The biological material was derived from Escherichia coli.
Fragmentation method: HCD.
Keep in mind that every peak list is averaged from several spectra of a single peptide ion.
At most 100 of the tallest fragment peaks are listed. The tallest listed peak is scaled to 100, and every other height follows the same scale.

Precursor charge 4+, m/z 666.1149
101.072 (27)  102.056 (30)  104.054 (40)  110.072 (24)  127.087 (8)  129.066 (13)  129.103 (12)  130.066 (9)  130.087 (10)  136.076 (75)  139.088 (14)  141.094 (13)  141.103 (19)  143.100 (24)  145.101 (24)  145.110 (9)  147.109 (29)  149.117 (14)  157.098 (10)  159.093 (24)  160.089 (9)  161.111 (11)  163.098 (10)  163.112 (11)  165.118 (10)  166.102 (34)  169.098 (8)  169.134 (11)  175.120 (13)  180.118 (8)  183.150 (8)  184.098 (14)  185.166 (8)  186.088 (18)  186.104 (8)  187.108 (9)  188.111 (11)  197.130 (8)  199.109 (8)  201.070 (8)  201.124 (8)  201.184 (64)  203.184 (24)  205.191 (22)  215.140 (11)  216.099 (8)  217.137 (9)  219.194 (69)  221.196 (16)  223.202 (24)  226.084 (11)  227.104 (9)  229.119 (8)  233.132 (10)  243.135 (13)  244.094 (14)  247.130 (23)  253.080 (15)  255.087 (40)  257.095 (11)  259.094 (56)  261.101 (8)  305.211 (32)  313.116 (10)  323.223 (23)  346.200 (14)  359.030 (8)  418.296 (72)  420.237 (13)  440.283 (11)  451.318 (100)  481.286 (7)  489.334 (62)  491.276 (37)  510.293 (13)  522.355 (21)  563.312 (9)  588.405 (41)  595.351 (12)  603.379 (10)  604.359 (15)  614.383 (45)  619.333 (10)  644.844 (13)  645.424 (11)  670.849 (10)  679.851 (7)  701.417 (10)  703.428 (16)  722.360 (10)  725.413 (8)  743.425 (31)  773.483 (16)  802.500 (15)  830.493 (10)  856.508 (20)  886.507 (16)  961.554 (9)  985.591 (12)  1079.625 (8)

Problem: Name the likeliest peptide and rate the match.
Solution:
- (itraq8)-LAVGQGSQNESLMSVIEYK(itraq8), 0.99

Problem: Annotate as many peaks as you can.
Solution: y1 = 451.318, imm Y = 136.076, b1 = 418.296, b2 = 489.334, y2 = 614.383, b3 = 588.405, imm M = 104.054, whole tag = 305.211, y3 = 743.425, imm E = 102.056, imm Q = 101.072, y4 = 856.508, b5 = 773.483, b4 = 645.424, y3-18 = 725.413

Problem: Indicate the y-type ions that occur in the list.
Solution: y1, y2, y3 and y4.

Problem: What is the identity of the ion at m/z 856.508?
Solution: The signal at m/z 856.508 corresponds to y4, namely the last 4 residues (IEYK), charge 1+.

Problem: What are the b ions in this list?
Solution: b1, b2, b3, b4 and b5.

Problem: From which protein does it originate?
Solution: Cytosol aminopeptidase (pepA, P68767), residues 237 to 255.